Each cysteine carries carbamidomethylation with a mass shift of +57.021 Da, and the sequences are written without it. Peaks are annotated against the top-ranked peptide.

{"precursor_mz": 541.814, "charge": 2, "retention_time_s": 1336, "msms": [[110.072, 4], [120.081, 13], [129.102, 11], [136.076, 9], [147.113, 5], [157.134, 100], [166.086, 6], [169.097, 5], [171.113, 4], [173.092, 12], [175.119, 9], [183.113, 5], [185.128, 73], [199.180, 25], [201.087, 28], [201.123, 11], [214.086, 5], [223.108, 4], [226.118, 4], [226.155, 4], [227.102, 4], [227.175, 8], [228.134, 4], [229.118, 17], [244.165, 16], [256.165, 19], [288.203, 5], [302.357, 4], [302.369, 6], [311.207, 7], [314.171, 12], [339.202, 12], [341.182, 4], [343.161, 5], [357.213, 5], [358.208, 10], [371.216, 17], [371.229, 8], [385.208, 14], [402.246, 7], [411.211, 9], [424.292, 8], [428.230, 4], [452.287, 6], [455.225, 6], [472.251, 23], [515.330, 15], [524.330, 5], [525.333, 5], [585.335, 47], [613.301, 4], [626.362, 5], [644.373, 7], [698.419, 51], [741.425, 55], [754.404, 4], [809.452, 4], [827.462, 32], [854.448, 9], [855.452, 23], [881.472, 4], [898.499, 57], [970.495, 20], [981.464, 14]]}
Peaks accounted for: 157.134 (a2); 185.128 (b2); 898.499 (y8); 698.419 (y6); 585.335 (y5); 827.462 (y7); 201.087 (int. AE); 199.180 (int. II-CO); 472.251 (y4); 256.165 (b3); 244.165 (y2); 385.208 (b4); 173.092 (int. AE-CO); 314.171 (int. LAE); 129.102 (y1-H2O); 358.208 (y3); 227.175 (int. II); 455.225 (y4-NH3); 357.213 (a4); 147.113 (y1); 226.155 (y2-H2O); 809.452 (y7-H2O); 881.472 (y8-NH3); 341.182 (y3-NH3); 228.134 (int. IN)
Rank 1: ALAEIINNPK
Confidence: near certain, 99%
PTMs: none | Molecular formula: C48H83N13O15 | Explained intensity: 61% | Backbone bonds with an ion: 8 of 9 | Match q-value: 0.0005 | Stretches of unproven order: A1-L2

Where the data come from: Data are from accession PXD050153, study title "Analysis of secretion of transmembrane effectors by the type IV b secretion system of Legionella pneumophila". The sample was obtained from Legionella pneumophila. Proteolysis was carried out with trypsin. The measurements used Q Exactive as the mass spectrometer and HCD for fragmentation.